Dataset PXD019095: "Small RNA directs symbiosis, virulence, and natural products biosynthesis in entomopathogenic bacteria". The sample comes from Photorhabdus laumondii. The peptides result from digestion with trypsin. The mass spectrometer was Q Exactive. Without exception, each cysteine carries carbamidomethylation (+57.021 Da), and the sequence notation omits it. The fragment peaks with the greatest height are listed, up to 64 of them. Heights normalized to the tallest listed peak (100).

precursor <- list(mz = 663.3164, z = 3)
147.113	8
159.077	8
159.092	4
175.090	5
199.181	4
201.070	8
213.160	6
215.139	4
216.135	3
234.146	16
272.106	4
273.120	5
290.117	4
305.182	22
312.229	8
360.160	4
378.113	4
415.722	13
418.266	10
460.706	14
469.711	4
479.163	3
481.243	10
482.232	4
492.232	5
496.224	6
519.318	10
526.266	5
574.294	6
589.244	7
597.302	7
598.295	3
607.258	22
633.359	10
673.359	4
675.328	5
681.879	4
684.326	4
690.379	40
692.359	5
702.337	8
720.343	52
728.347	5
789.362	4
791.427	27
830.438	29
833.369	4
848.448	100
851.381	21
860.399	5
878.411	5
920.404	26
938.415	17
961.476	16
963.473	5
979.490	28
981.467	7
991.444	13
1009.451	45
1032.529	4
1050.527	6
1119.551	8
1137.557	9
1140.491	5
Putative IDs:
1) KTMMDIMSAMGTGNTLASK (prob. 0.99)
PTMs: none; Formula: C80H142N22O28S4; Theoretical neutral mass: 1986.9247 Da; Error: +1.4 ppm; Explained intensity: 86%; Backbone bonds with an ion: 15 of 18; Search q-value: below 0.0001; From protein: Tetratricopeptide repeat protein (GPY51_11315, A0A6L9JMS0); Position in protein: 257-275; Order not fixed by the main ion series: K1-M4
Assignments: {"147.113": "y1", "234.146": "y2", "305.182": "y3", "418.266": "y4", "519.318": "y5", "633.359": "y6", "690.379": "y7", "791.427": "y8", "848.448": "y9", "979.490": "y10", "1050.527": "y11", "1137.557": "y12", "492.232": "b4", "607.258": "b5", "720.343": "b6", "851.381": "b7", "938.415": "b8", "469.711": "b8^2+", "1009.451": "b9", "1140.491": "b10", "216.135": "y2-18", "830.438": "y9-18", "415.722": "y9-18^2+", "961.476": "y10-18", "481.243": "y10-18^2+", "1119.551": "y12-18", "589.244": "b5-18", "702.337": "b6-18", "833.369": "b7-18", "920.404": "b8-18", "460.706": "b8-18^2+", "991.444": "b9-18", "496.224": "b9-18^2+", "981.467": "a9", "159.077": "int. SA", "215.139": "int. TL", "272.106": "int. MSA-18", "273.120": "int. TGN", "290.117": "int. MSA", "360.160": "int. MDI", "378.113": "int. MMD", "479.163": "int. TMMD"}